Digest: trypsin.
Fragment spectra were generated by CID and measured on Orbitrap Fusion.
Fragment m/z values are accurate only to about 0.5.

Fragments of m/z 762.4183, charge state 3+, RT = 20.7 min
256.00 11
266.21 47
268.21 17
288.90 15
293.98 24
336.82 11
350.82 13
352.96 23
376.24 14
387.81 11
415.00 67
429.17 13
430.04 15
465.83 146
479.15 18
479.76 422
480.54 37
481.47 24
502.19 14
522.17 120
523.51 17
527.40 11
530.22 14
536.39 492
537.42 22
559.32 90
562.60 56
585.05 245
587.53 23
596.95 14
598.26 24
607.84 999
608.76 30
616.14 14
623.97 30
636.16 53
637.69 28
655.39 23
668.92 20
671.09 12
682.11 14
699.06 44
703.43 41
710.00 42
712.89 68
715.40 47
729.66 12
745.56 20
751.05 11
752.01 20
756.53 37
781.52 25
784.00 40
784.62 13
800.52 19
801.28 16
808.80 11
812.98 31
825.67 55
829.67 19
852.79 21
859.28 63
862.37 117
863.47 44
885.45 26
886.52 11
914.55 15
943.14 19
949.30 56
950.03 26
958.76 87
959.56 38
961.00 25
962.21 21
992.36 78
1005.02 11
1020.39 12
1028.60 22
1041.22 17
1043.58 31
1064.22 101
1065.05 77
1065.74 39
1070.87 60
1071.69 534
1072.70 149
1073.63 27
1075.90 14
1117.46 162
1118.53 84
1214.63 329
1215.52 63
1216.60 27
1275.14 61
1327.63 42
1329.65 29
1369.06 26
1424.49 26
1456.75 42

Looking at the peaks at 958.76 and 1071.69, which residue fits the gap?
Between the peaks lies a gap of 112.93, matching leucine or isoleucine (L/I), for which the residue mass is 113.08.

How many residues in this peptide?
It has 16 residues.

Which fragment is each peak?
y5+	636.16
y7+ +PE	862.37
y8+ +S	949.30
y10+ +PA	1117.46
y11+ +P	1214.63
y11++	607.84
y12+ +I	1327.63
y13+ +E	1456.75
b1+ +[TMT6plex]-K[TMT6plex]	587.53
b4+ +LEE	958.76
b4++	479.76
b5+ +I	1071.69
b5++	536.39
b6++ +P	585.05
b8++ +PA	668.92
b11++ +SPE	825.67
y10++ or a1+	559.32
y7+ M+1	863.47
b5+ M+1	1072.70
y10+ M+1	1118.53
y11+ M+1	1215.52

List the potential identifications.
[TMT6plex]-K[TMT6plex]LEEIPPASPEMAQMR (confident)

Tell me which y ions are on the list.
y5, y7, y8, y10, y11, y12 and y13.

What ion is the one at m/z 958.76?
The ion b4+ accounts for m/z 958.76: the first 4 residues (KLEE), charge 1+.

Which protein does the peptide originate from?
Putative EP400-like protein (EP400P1, Q6ZTU2), residues 339 to 354; number of other genes with the same peptide: 1.